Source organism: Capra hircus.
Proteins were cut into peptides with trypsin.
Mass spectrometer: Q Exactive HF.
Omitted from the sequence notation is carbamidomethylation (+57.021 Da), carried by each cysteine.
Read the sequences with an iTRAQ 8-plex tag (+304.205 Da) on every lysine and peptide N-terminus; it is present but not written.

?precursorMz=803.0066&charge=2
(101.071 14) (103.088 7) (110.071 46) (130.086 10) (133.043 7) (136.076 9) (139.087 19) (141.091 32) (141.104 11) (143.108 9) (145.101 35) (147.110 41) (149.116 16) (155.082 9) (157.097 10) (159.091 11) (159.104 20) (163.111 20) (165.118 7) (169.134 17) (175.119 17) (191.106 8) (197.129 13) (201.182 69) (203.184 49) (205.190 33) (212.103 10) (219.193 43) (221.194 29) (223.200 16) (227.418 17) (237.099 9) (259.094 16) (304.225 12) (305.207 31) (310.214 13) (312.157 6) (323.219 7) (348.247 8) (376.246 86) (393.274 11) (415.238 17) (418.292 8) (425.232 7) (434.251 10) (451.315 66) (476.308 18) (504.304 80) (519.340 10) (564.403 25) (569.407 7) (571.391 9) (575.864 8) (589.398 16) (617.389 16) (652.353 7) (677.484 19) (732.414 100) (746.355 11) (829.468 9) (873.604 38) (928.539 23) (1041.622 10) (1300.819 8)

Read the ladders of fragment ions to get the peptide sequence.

The precursor appears at m/z 803.0066 with charge 2+; its neutral mass is 1603.999 Da.

y ions in order from the C-terminus, measured from water plus a proton (19.018):
y1 451.315: +432.297 = K(+304.21)
y2 564.403: +113.088 = L/I
y3 677.484: +113.081 = L/I
y5 873.604: +196.120 = a mass that would fit P + V
From the final y ion to the full peptide (MH+): 731.40 = a gap that this step does not resolve

Series: b; read from: N-terminus; start: a proton (1.007):
b1 376.246: +375.239 = A with the terminal +304.21
b2 504.304: +128.058 = Q
b3 617.389: +113.085 = L/I
b4 732.414: +115.025 = D
b5 829.468: +97.054 = P
b6 928.539: +99.071 = V
b7 1041.622: +113.083 = L/I
Mass difference, last b ion to MH+ minus H2O: 545.37 = a mass that would fit K(+304.21) + L/I

matched_peptide = AQIDPVLLK; calculated_mass = 1604.012 Da. Telling L from I takes more than these masses.

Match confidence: 99%
What each peak is: 101.071 Imm-Q; 376.246 b1; 451.315 y1; 476.308 a2; 504.304 b2; 564.403 y2; 589.398 a3; 617.389 b3; 677.484 y3; 732.414 b4; 829.468 b5; 873.604 y5; 928.539 b6; 1041.622 b7